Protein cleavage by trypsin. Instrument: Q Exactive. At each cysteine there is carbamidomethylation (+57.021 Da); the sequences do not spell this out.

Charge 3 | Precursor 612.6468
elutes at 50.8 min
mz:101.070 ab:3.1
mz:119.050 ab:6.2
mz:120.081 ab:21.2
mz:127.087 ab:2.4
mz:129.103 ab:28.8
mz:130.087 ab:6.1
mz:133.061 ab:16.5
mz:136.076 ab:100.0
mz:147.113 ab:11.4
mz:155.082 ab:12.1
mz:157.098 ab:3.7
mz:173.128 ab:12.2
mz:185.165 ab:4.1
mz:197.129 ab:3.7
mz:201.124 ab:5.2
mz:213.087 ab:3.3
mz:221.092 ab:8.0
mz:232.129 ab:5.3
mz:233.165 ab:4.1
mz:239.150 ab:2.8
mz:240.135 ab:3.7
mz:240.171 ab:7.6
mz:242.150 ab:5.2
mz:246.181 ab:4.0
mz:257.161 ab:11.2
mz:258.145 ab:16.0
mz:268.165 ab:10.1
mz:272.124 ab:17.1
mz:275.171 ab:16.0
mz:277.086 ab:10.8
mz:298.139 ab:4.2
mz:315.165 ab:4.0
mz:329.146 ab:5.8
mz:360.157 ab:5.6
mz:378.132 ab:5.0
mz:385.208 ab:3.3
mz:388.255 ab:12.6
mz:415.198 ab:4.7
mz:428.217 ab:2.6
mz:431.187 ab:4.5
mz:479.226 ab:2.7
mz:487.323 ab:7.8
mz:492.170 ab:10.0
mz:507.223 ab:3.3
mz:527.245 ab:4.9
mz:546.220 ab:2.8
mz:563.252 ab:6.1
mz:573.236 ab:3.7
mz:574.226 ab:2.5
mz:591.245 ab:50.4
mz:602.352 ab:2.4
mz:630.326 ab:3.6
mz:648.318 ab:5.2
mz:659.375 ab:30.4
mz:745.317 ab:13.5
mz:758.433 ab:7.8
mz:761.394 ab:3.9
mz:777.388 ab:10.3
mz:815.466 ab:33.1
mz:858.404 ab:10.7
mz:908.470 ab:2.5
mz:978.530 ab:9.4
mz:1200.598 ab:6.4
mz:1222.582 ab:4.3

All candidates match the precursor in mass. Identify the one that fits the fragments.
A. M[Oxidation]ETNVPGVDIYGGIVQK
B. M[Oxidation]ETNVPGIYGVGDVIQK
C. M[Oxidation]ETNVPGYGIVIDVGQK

B - M[Oxidation]ETNVPGIYGVGDVIQK.

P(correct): 0.99
Annotation: immonium Q = 101.07, PG-CO internal = 127.09, y1-H2O = 129.10, y1-NH3 = 130.09, immonium Y = 136.08, y1 = 147.11, PG internal = 155.08, GV internal = 157.10, VP internal = 197.13, b2-CH4SO = 213.09, YG internal = 221.09, IQ internal = 242.15, y2-H2O = 257.16, y2-NH3 = 258.15, PGI internal = 268.17, VGD internal = 272.12, y2 = 275.17, b2 = 277.09, TNV internal = 315.17, GVGD internal = 329.15, b3 = 378.13, GDVI internal = 385.21, y3 = 388.26, y4 = 487.32, b4 = 492.17, b5-CH4SO = 527.25, a5 = 563.25, b5-H2O = 573.24, b5-NH3 = 574.23, b5 = 591.25, y5 = 602.35, y6 = 659.38, b7 = 745.32, y7 = 758.43, y8 = 815.47, b8 = 858.40, y9 = 978.53